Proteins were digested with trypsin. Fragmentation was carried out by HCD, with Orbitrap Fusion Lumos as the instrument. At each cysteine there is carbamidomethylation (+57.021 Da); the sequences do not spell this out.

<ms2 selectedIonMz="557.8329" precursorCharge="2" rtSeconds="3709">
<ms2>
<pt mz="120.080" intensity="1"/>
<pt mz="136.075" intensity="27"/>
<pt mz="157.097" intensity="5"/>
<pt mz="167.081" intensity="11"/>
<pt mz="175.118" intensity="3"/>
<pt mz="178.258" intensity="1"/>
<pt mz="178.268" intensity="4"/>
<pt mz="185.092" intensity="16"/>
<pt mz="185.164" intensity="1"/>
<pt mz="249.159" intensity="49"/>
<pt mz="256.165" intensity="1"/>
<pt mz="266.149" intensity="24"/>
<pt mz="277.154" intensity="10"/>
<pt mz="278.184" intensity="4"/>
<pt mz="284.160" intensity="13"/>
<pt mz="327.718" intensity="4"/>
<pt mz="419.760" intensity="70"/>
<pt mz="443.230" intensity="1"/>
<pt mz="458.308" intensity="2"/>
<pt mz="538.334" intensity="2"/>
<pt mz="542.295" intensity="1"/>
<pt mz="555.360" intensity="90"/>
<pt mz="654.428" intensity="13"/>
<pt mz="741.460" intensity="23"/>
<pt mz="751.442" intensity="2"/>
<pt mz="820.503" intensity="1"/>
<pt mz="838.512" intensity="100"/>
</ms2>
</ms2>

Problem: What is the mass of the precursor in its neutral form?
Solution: With 1.00728 as the proton mass, (m/z − 1.00728) × 2 = 1113.651 Da.

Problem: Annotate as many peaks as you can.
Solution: y8 at 838.512, y5 at 555.360, y8^2 at 419.760, a2 at 249.159, Y immonium at 136.075, int. PSV-18 at 266.149, y7 at 741.460, int. PS at 185.092, y6 at 654.428, int. PSV at 284.160, int. PS-18 at 167.081, b2 at 277.154, int. PS-28 at 157.097, y5^2 at 278.184, y6^2 at 327.718, y1 at 175.118, y4 at 458.308, y5-17 at 538.334, y8-18 at 820.503, b5-18 at 542.295, b4-18 at 443.230

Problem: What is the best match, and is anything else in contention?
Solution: YLPSVPGLLR (99%)